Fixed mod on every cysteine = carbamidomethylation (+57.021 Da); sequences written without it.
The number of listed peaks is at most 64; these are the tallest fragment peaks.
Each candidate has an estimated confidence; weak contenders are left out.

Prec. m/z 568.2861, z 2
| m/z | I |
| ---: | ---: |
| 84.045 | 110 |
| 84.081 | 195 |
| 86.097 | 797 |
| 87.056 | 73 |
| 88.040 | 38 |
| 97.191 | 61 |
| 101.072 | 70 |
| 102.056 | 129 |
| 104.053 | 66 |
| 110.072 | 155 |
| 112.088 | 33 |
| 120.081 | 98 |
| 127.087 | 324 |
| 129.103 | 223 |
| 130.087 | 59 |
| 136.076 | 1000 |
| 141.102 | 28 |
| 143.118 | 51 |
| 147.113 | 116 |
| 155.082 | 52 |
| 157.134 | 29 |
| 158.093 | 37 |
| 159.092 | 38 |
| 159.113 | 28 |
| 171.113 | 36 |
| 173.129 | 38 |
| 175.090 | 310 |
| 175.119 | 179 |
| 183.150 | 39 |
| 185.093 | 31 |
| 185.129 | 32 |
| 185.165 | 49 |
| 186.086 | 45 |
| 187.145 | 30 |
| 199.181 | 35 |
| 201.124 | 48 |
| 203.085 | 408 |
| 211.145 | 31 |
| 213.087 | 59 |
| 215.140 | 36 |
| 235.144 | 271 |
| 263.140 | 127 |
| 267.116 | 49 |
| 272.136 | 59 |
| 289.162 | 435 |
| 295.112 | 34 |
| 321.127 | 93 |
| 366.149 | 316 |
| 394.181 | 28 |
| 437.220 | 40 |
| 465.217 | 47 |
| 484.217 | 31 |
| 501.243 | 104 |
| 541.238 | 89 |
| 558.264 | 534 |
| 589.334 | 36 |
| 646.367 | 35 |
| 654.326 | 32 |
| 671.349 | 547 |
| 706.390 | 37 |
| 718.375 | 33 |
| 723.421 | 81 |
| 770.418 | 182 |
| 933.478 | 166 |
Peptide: AMYVIGPDNR
Reliability: 99%
Molecular formula: C49H78N14O15S; Calculated monoisotopic mass: 1134.5492 Da; Precursor error: +7.5 ppm; Explained intensity: 76%; Observed mass: 1134.558 Da
Peaks accounted for:
136.076: immonium Y
86.097: immonium L/I
671.349: y6
558.264: y5
289.162: y2
203.085: b2
127.087: internal-GP-CO
366.149: b3
175.090: a2
235.144: internal-YV-CO
770.418: y7
175.119: y1
933.478: y8
263.140: internal-YV
501.243: y4
541.238: y5-NH3
87.056: immonium N
104.053: immonium M
272.136: y2-NH3
213.087: internal-PD
155.082: internal-GP
143.118: internal-IG-CO
267.116: internal-MY-CO
465.217: b4
437.220: a4
88.040: immonium D
158.093: y1-NH3
171.113: internal-IG
295.112: internal-MY
112.088: immonium R-NH3
654.326: y6-NH3
185.093: internal-PD-CO
484.217: y4-NH3
394.181: internal-MYV

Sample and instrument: Digestion enzyme: trypsin. These spectra were measured on Q Exactive HF.